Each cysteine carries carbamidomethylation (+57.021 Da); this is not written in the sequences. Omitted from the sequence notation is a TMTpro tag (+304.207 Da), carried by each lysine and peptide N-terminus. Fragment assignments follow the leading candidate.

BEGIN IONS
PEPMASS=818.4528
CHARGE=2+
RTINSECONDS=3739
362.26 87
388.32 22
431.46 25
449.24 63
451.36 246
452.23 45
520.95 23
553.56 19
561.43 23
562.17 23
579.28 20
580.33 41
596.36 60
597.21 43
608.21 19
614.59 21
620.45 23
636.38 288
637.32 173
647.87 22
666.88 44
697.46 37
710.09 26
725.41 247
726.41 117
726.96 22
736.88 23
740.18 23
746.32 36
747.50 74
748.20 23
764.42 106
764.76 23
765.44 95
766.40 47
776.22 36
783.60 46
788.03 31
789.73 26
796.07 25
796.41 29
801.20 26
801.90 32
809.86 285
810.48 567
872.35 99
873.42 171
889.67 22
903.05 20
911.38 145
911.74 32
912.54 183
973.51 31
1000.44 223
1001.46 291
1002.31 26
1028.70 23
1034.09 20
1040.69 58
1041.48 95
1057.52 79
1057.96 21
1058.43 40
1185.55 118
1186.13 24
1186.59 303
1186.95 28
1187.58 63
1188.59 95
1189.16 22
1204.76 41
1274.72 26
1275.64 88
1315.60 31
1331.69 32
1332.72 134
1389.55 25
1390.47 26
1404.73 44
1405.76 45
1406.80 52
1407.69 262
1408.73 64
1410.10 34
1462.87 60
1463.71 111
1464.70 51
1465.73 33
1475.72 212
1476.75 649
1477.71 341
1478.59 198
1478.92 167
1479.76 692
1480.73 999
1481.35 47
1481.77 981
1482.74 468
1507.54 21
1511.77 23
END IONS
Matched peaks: y1 at 451.36, y3 at 636.38, y4 at 764.42, y5 at 911.38, y8 at 1274.72, b1 at 362.26, b2 at 449.24, b3 at 596.36, b4 at 725.41, b5 at 872.35, b6 at 1000.44, b7 at 1057.52, b8 at 1185.55, y2-18 at 561.43, y4-17 at 747.50, y1+i at 452.23, b4+i at 726.41
Plausible peptides:
#1 GSFEFQGQK (99%)
Mods: only the fixed ones | Chemical formula: C62[13C]14H116N14[15N]4O21 | Monoisotopic mass: 1634.8914 Da | Backbone bonds with an ion: 8 of 8 | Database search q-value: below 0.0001 | Measured neutral mass: 1634.891 Da | Order not shown by the fragments: none

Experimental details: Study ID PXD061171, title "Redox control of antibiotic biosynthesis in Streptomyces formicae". The sample was taken from Streptomyces formicae. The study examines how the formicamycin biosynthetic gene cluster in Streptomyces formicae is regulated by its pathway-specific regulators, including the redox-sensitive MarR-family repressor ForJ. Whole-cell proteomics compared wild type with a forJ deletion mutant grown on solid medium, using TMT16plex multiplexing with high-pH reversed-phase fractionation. The proteins had been digested by trypsin. Data were collected with CID fragmentation on Orbitrap Eclipse. The fragment scans are low resolution (about ±0.5 m/z).